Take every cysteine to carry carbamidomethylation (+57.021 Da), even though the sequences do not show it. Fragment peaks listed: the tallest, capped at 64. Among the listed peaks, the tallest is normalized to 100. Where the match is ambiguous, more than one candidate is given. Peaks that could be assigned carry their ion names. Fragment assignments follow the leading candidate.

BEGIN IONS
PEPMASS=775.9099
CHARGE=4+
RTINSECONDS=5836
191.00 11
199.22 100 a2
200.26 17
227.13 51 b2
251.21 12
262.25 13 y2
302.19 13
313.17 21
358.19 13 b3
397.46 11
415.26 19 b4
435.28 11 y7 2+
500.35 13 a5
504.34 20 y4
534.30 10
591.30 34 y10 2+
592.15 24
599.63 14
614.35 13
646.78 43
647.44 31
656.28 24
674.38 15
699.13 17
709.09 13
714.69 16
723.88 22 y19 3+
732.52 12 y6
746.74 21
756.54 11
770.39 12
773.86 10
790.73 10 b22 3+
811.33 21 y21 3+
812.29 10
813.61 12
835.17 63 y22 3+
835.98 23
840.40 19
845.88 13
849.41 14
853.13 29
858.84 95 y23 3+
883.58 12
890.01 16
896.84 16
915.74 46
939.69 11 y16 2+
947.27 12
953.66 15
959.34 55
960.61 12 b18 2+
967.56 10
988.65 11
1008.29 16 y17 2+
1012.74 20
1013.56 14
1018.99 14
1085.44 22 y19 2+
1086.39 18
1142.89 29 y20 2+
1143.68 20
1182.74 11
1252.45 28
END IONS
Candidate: LLMGLAAFDGPHLLILDEPTNHLDIESR 0.99
Modified residues: none
Molecular formula: C139H222N36O42S
Monoisotopic mass: 3099.6063 Da
Precursor error: +1.3 ppm
Matched intensity: 42%
Precursor neutral mass: 3099.610 Da
Order taken from the database: G10-P11, L13-E18, P19-N21, L23-D24, I25-E26, S27-R28

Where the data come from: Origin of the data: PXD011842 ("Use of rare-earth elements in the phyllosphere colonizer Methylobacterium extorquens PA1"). The sample under study is from Methylorubrum extorquens PA1. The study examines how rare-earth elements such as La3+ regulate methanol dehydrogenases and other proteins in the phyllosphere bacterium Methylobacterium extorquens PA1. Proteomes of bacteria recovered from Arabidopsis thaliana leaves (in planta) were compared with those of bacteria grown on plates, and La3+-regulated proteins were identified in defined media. Cells lysed in 8 M urea by sonication, reduced with TCEP, alkylated with iodoacetamide, trypsin-digested, C18-desalted; nanoLC on a 50 cm EASY-Spray C18 column, Orbitrap Fusion DDA top-speed with HCD and ion-trap MS2. The proteins had been digested by trypsin. Note that the data were acquired on Orbitrap Fusion with HCD fragmentation. Fragments were measured at unit resolution, so match them within 0.5 m/z.